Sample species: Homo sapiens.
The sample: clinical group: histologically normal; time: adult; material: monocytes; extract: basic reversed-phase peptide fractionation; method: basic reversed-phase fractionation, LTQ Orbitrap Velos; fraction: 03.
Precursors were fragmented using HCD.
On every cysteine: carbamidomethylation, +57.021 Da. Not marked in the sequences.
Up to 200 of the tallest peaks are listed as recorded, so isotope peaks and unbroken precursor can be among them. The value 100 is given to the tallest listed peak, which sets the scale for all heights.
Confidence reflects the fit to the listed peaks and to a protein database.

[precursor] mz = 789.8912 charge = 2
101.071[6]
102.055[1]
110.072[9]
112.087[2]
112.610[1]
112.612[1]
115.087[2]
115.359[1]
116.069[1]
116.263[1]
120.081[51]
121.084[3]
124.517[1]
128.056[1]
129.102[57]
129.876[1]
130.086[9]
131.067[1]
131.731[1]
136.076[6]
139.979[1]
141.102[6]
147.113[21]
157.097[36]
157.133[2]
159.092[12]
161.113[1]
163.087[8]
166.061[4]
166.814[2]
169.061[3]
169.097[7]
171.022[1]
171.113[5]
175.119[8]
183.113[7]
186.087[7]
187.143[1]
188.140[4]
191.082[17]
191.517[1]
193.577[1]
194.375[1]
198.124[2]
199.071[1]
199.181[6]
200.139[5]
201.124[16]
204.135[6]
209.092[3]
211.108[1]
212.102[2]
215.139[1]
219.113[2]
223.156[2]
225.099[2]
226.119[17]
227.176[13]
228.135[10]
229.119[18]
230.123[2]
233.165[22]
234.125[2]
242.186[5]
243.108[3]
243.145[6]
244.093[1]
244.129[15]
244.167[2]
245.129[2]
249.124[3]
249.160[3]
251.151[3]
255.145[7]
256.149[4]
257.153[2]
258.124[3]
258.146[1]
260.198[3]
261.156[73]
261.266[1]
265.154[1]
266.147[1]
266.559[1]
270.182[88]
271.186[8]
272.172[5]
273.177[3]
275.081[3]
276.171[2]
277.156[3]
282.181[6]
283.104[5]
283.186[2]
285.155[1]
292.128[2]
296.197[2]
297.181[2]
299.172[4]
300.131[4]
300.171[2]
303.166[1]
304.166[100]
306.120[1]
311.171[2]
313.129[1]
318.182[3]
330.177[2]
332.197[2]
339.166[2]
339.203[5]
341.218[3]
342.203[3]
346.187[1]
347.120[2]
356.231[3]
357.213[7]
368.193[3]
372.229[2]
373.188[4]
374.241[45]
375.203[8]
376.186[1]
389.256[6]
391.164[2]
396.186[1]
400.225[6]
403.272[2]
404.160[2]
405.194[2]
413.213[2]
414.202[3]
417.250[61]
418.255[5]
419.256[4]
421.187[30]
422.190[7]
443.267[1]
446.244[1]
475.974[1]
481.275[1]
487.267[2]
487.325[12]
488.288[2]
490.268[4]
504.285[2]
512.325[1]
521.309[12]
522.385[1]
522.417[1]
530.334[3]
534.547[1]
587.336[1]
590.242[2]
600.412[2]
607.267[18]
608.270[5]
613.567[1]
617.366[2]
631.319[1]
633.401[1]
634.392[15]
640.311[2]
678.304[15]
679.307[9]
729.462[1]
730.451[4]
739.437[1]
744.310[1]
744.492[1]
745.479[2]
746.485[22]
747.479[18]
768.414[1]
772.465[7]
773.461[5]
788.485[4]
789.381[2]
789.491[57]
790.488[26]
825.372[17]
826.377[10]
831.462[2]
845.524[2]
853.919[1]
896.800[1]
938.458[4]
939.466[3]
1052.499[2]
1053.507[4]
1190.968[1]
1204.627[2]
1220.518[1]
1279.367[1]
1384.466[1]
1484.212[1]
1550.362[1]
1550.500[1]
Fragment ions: y1 (147.113) | y2 (204.135) | y3 (261.156) | y4 (421.187) | y5 (607.267) | y6 (678.304) | y7 (825.372) | y8 (938.458) | y9 (1052.499) | b2 (229.119) | b3 (342.203) | y1-H2O (129.102) | y1-NH3 (130.086) | y3-H2O (243.145) | y3-NH3 (244.129) | y4-NH3 (404.160) | y5-NH3 (590.242) | b2-H2O (211.108) | a2 (201.124) | internal-CGG (275.081) | internal-LGQ (299.172) | internal-GQN (300.131) | internal-IFA (332.197) | internal-NIF (375.203) | internal-FAW (405.194) | internal-LGQN (413.213) | internal-DLGQ (414.202) | immonium Q (101.071) | immonium F (120.081) | immonium W (159.092) | immonium F M+1 (121.084) | b2 M+1 (230.123) | y4 M+1 (422.190) | y5 M+1 (608.270) | y6 M+1 (679.307) | y7 M+1 (826.377) | y8 M+1 (939.466)
Best match: LDLGQNIFAWCGGK (prob. 99%)
Mods: only the fixed ones; Share of listed intensity explained: 32%; Source protein: Macrophage-capping protein (CAPG, P40121); Taxon: Homo sapiens; Order taken from the database: L1-D2, G4-Q5